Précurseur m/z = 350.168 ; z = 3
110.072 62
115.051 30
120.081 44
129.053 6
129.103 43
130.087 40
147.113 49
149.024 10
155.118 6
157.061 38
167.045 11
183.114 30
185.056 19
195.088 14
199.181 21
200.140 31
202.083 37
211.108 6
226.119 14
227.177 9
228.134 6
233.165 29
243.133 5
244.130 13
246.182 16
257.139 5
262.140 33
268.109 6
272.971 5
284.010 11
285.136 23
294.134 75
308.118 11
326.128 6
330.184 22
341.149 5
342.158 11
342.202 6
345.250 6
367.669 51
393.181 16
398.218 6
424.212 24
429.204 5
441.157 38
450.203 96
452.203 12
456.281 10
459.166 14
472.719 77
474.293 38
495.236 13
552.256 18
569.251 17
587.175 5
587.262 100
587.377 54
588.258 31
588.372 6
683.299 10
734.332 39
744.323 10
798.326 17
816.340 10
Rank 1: SNLFHGMDK (confident, 99%)
Modifications: none
Chemical formula: C45H69N13O14S
Share of listed intensity explained: 64%
Bond coverage: 7 of 8
Protein: Eukaryotic translation initiation factor 3 subunit M (EIF3M, Q7L2H7)
Residues: 107-115
Stretches of unproven order: S1-N2
Ions assigned:
mz,ion
110.072,imm. H
120.081,imm. F
129.103,y(1)-H2O
130.087,y(1)-NH3
147.113,y(1)
185.056,b(2)-NH3
195.088,internal HG
200.140,internal NL-CO
202.083,b(2)
228.134,internal NL
244.130,y(2)-H2O
257.139,internal FH-CO
262.140,y(2)
285.136,internal FH
294.134,y(5)++
326.128,internal HGM
342.158,internal FHG
367.669,y(6)++
393.181,y(3)
398.218,internal LFH
424.212,y(7)++
441.157,internal HGMD
450.203,y(4)
472.719,y(8)-NH3++
569.251,y(5)-H2O
587.262,y(5)
734.332,y(6)

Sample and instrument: The sample was sourced from Homo sapiens. Fragmented by HCD.